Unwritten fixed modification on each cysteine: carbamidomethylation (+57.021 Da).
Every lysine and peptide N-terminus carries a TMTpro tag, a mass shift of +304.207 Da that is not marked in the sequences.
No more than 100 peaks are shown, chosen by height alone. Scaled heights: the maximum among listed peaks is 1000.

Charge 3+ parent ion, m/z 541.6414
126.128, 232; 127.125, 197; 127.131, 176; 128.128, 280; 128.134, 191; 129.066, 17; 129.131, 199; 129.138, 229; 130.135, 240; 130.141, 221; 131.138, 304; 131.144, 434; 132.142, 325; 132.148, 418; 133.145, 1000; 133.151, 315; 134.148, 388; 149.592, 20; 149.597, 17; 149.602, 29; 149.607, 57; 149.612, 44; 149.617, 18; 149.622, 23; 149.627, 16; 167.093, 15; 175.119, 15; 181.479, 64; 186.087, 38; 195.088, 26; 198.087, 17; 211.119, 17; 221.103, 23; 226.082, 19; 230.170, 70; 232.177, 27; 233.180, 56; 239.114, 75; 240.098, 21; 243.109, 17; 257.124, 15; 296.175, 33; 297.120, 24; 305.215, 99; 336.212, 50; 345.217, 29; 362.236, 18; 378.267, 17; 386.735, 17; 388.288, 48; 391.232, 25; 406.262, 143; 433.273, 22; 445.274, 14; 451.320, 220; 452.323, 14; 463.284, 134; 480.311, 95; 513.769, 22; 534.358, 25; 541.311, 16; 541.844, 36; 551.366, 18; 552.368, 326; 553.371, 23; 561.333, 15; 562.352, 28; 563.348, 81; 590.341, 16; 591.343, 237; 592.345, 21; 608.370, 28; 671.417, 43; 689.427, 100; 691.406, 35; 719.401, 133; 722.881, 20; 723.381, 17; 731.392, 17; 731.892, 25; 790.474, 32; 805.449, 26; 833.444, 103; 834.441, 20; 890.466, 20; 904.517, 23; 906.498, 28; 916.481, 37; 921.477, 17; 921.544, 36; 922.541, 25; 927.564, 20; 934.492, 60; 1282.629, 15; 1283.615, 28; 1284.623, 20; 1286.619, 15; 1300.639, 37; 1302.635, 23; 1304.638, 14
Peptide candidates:
1) TGQQNTHTK (firm, 99%)
Modifications: only the fixed ones | Chemical formula: C56[13C]14H117N17[15N]4O22 | Matched intensity: 84% | Bonds covered: 8 of 8 | Neutral mass: 1621.902 Da | Residues whose order the peaks leave open: none
Peaks accounted for:
mz,ion
451.320,y1
552.368,y2
689.427,y3
345.217,y3++
790.474,y4
904.517,y5
406.262,b1
463.284,b2
591.343,b3
719.401,b4
833.444,b5
934.492,b6
534.358,y2-H2O
671.417,y3-H2O
336.212,y3-H2O++
386.735,y4-H2O++
445.274,b2-H2O
916.481,b6-H2O
378.267,a1
563.348,a3
691.406,a4
805.449,a5
906.498,a6
186.087,int(GQ)
211.119,int(TH-CO)
221.103,int(TH-H2O)
239.114,int(TH)
243.109,int(QN)
257.124,int(QQ)
305.215,intact tag
126.128,reporter
127.125,reporter
127.131,reporter
128.128,reporter
128.134,reporter
129.131,reporter
129.138,reporter
130.135,reporter
130.141,reporter
131.138,reporter
131.144,reporter
132.142,reporter
132.148,reporter
133.145,reporter
133.151,reporter
134.148,reporter
452.323,y1 M+1
553.371,y2 M+1
592.345,b3 M+1
834.441,b5 M+1

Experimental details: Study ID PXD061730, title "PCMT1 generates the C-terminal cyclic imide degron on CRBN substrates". Species listed for the study: Homo sapiens and Mus musculus. The sample: run type: fraction series; material: hippocampus; tmt channels: wild type and Crbn knockout mice (4 each); fraction: 7. The protease used was trypsin. Acquisition details: instrument Orbitrap Eclipse, fragmentation HCD.